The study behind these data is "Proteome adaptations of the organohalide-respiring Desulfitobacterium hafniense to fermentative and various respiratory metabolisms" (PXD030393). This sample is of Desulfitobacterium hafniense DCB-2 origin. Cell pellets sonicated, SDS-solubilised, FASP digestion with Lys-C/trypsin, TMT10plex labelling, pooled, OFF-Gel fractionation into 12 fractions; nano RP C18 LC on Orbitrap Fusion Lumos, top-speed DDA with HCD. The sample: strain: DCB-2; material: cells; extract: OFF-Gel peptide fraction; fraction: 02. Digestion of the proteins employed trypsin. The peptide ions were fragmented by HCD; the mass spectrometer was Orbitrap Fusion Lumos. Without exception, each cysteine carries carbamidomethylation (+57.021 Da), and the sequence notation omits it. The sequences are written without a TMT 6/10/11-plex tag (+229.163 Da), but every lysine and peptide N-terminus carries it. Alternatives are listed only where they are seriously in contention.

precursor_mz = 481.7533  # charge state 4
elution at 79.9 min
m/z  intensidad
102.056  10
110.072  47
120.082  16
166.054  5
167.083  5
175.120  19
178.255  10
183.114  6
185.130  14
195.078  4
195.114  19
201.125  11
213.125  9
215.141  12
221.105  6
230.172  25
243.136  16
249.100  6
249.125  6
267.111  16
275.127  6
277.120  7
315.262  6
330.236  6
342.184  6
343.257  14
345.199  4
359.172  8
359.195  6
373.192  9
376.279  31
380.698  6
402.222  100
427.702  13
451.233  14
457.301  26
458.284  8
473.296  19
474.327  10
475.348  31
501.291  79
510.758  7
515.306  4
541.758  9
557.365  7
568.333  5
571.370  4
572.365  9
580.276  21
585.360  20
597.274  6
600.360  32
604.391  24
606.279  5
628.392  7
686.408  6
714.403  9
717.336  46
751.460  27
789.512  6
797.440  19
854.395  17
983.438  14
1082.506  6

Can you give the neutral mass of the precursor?
The neutral mass is 1922.984 Da, from (m/z − 1.00728) × 4.

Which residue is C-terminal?
Residue: arginine (R).

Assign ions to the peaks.
175.120: y1 +R, 451.233: y3 +FE, 580.276: y4 +E, 717.336: y5 +H, 359.172: y5^2+, 854.395: y6 +H, 427.702: y6^2+, 983.438: y7 +E, 1082.506: y8 +V, 541.758: y8^2+, 606.279: y9^2+ +E, 402.222: b2 +GD, 501.291: b3 +V, 600.360: b4 +V, 597.274: y9-H2O^2+, 473.296: a3, 572.365: a4, 215.141: LE-CO internal, 243.136: LE internal, 249.100: EH-H2O internal, 249.125: EF-CO internal, 267.111: EH internal, 275.127: HH internal, 277.120: EF internal, 102.056: immonium E, 110.072: immonium H, 120.082: immonium F, 230.172: tag ion

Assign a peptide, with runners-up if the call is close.
- GDVVLEVEHHEFER (99%)

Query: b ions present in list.
b2, b3 and b4.